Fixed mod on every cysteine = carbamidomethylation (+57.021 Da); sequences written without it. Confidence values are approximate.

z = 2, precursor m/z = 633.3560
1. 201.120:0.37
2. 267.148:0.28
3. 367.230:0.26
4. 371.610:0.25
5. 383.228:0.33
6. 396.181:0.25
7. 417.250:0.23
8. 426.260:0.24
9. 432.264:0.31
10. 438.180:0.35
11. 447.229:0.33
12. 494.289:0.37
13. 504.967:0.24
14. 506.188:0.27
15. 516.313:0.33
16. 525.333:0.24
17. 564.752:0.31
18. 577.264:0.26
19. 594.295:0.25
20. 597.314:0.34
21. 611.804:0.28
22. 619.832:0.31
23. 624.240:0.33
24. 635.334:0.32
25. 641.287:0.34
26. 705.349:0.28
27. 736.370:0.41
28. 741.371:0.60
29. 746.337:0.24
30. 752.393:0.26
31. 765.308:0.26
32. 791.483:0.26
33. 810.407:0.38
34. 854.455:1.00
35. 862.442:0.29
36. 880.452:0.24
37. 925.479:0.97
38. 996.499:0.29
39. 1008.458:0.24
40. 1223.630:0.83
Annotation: 447.229: y4, 525.333: b6, 577.264: y5-NH3, 594.295: y5, 741.371: y6, 854.455: y7, 925.479: y8
Peptide call: LGVAAIFFQSGR
Est. probability: 90%
Other candidates: none
Calculated mass: 1264.6928 Da | Mass error: +3.7 ppm | Share of listed intensity explained: 26% | Cleavages seen: 5 of 11 | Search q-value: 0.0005 | Protein's organism: Caulobacter vibrioides | Precursor neutral mass: 1264.697 Da | Residues the ladder does not order: L1-A4, Q9-R12

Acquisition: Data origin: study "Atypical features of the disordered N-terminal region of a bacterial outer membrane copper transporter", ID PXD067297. The sample material stems from Caulobacter vibrioides NA1000. Experimental condition: strain: NA1000; medium: PYE. Enzymatic digestion was performed using trypsin. Instrument = timsTOF Pro.